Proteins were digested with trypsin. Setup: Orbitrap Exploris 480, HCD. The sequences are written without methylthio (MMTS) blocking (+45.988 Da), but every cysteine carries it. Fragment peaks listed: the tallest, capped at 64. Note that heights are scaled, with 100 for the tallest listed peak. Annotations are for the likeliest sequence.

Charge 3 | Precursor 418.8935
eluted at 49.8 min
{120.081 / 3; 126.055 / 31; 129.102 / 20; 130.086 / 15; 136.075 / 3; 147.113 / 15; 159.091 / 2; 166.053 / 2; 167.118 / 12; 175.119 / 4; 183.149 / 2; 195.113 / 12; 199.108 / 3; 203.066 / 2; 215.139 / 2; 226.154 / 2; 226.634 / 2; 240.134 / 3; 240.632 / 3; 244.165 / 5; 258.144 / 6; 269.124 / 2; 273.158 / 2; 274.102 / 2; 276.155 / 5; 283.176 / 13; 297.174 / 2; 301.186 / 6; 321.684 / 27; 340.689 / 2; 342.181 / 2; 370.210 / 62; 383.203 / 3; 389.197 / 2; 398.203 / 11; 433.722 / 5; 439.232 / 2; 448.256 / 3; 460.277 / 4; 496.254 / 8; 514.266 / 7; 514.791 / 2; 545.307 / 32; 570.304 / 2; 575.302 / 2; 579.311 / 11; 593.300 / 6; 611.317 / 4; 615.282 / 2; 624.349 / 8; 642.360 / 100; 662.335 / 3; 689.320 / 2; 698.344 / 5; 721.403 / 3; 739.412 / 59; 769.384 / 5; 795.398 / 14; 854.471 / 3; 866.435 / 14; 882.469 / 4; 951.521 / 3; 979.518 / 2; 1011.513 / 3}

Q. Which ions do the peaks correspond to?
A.
* 129.102 = y1-H2O
* 130.086 = y1-NH3
* 147.113 = y1
* 199.108 = a2
* 240.632 = b4(2+)
* 258.144 = y2-H2O
* 274.102 = internal-SDA
* 276.155 = y2
* 297.174 = b5(2+)
* 340.689 = b6(2+)
* 383.203 = b3
* 389.197 = b7-H2O(2+)
* 398.203 = b7(2+)
* 433.722 = b8(2+)
* 460.277 = y4
* 514.791 = y9(2+)
* 570.304 = y10-H2O(2+)
* 575.302 = y5
* 579.311 = y10(2+)
* 662.335 = y6
* 795.398 = b7
* 866.435 = b8
* 951.521 = a9
* 979.518 = b9

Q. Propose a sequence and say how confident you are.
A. PERPISDALEK
Match confidence: 0.99

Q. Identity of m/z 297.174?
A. The peak at m/z 297.174 is the ion b5(2+), which here means the first 5 residues (PERPI), charge 2+.